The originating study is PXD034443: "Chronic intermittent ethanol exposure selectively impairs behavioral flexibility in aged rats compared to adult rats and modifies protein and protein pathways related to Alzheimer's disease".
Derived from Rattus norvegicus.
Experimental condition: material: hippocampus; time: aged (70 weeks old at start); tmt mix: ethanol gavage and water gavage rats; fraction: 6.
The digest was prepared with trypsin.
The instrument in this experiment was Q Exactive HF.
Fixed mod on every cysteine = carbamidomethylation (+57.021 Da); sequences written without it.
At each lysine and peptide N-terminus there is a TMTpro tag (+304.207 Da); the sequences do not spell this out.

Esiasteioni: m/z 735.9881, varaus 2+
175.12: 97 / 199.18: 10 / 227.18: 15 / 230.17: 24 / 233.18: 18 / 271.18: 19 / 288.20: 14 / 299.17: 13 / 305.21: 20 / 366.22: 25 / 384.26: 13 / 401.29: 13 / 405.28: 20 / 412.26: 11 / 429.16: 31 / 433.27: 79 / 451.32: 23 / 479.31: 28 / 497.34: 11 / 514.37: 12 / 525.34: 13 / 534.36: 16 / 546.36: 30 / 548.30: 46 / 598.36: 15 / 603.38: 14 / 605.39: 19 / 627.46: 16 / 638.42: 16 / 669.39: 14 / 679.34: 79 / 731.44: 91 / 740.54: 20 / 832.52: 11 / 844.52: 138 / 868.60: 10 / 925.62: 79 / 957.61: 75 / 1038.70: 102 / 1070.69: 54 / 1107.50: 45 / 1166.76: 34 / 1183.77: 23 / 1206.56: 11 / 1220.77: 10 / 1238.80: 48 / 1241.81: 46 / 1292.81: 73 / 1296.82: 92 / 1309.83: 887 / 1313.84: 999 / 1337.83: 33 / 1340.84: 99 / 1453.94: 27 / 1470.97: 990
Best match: QLGQLLLLLR
Est. probability: 0.99
PTMs: only the fixed ones; Calculated mass: 1469.9618 Da; Bonds covered: 9 of 9; Taxon: Rattus norvegicus
Assigned peaks:
175.12	y1
271.18	y2-NH3
288.20	y2
299.17	int LGQ
305.21	whole tag
384.26	y3-NH3
401.29	y3
405.28	a1
412.26	int LGQL
433.27	b1
497.34	y4-NH3
514.37	y4
546.36	b2
603.38	b3
627.46	y5
731.44	b4
740.54	y6
844.52	b5
868.60	y7
925.62	y8
957.61	b6
1038.70	y9
1070.69	b7
1183.77	b8
1470.97	prec